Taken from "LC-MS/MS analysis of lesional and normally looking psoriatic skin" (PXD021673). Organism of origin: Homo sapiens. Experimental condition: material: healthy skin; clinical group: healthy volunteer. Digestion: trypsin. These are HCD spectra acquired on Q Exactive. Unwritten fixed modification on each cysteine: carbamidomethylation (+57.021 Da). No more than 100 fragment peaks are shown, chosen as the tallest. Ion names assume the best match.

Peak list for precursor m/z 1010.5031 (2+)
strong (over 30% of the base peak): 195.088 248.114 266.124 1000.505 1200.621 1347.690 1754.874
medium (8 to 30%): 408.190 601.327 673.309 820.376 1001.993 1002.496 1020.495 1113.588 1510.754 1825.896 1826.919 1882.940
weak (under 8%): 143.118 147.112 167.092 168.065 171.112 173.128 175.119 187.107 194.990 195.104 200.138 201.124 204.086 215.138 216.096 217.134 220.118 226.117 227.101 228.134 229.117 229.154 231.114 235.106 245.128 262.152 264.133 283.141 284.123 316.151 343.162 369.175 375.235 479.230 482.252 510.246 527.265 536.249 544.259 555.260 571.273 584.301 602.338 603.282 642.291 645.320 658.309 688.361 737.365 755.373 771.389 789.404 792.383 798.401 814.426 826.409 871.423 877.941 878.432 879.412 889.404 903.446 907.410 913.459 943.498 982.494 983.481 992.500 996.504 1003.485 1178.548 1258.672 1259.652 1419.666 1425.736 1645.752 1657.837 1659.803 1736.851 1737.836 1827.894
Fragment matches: 175.119 y1 +R | 262.152 y2 +S | 375.235 y3 +I | 601.327 y5 +PE | 688.361 y6 +S | 789.404 y7 +T | 903.446 y8 +N | 1000.505 y9 +P | 1113.588 y10 +L | 1200.621 y11 +S | 1347.690 y12 +F | 1510.754 y13 +Y | 1754.874 y15 +PF | 877.941 y15^2 | 1825.896 y16 +A | 913.459 y16^2 | 1882.940 y17 +G | 195.088 b2 +HG | 266.124 b3 +A | 510.246 b5 +PF | 673.309 b6 +Y | 820.376 b7 +F | 907.410 b8 +S | 1020.495 b9 +L | 1419.666 b13 | 1645.752 b15 +PE | 584.301 y5-NH3 | 982.494 y9-H2O | 983.481 y9-NH3 | 1736.851 y15-H2O | 1737.836 y15-NH3 | 248.114 b3-H2O | 889.404 b8-H2O | 658.309 b12-NH3^2 | 167.092 a2 | 482.252 a5 | 792.383 a7 | 879.412 a8 | 992.500 a9 | 1001.993 p-NH3^2 | 173.128 internal SL-CO | 201.124 internal SL | 216.096 internal NT | 217.134 internal PF-CO | 226.117 internal GAP | 227.101 internal PE | 235.106 internal FS | 245.128 internal PF | 408.190 internal PFY | 479.230 internal APFY | 555.260 internal PFYF | 642.291 internal PFYFS | 755.373 internal PFYFSL | 1002.496 p-NH3^2 iso1
Hits:
* HGAPFYFSLPNTSPEISR (confidence 99%)
Cleavages seen: 15 of 17
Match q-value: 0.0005
Protein: Desmocollin-3 (DSC3, Q14574)
Protein positions: 604-621